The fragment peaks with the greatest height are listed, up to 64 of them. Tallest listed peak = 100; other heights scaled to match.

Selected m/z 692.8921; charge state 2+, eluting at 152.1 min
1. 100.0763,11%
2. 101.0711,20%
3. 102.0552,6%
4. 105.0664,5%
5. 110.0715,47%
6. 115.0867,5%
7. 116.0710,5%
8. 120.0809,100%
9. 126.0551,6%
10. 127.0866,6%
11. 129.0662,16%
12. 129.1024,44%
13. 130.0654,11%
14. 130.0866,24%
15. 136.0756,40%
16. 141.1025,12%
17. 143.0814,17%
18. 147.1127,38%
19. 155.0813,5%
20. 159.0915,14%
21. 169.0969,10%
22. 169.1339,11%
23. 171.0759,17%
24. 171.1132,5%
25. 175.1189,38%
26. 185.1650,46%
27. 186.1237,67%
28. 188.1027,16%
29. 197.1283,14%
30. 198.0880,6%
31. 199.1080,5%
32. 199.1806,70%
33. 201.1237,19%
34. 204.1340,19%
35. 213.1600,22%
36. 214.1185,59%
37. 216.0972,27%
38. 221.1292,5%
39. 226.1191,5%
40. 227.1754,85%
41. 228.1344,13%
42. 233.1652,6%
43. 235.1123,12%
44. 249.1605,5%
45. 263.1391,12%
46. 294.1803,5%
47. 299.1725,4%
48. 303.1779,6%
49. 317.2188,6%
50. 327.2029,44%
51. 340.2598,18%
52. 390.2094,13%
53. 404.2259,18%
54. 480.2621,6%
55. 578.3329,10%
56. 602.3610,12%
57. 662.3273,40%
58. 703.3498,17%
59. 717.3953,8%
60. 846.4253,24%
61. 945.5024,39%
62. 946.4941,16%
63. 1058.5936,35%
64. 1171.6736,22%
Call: NVLIVEDIVGTGR (0.99)
Mods: none
Chemical formula: C60H105N17O20
Precursor mass error: -1.8 ppm
Share of listed intensity explained: 29%
Cleavages seen: 8 of 12
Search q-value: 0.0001
Taxon: Taeniopygia guttata
Precursor neutral mass: 1383.770 Da
Order not fixed by the main ion series: N1-V2, I8-V9, G10-G12
Marked peaks: E immonium = 102.0552; y1 = 175.1189; a2 = 186.1237; internal GTG-H2O = 198.0880; b2 = 214.1185; internal GTG = 216.0972; b3 = 327.2029; y4 = 390.2094; y6 = 602.3610; y7 = 717.3953; y8 = 846.4253; y9 = 945.5024; y10 = 1058.5936; y11 = 1171.6736

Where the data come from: The sample material stems from Taeniopygia guttata. Experimental condition: run type: fraction series; extract: RIPA buffer protein extract, SDS-PAGE in-gel tryptic digest. For digestion, trypsin was used. Instrument = Q Exactive; fragmentation = HCD.